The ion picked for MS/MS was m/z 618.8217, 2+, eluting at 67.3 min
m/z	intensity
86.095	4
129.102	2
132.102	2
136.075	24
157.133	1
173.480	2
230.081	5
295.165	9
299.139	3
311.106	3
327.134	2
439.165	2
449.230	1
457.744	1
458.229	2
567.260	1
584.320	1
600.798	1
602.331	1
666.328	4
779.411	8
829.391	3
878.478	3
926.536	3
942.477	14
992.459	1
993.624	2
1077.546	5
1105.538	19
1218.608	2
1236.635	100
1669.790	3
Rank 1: YM(ox)QKVIYYL - 0.99
Calculated mass: 1235.6260 Da | Mass error: +2.3 ppm | Organism: Homo sapiens | Precursor neutral mass: 1235.629 Da | Residues the ladder does not order: Y1-M2
Assignments: 132.102 y1; 295.165 y2; 458.229 y3; 926.536 y7; 311.106 b2; 439.165 b3; 567.260 b4; 666.328 b5; 779.411 b6; 942.477 b7; 1105.538 b8; 602.331 b5-CH4SO; 878.478 b7-CH4SO; 1077.546 a8; 1236.635 precursor; 299.139 int YY-CO; 327.134 int YY; 86.095 immonium L/I; 136.075 immonium Y

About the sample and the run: Sample from Homo sapiens. Experimental condition: run type: fraction series; strain: SK-N-MC expressing HLA-A*02:01; material: cells; health: Ewing sarcoma; treatment: untreated; extract: HLA class I peptides (bb7.2 immunoprecipitation); fraction: 9. No enzymatic digestion preceded the measurement of these peptides. These spectra were measured on Orbitrap Fusion.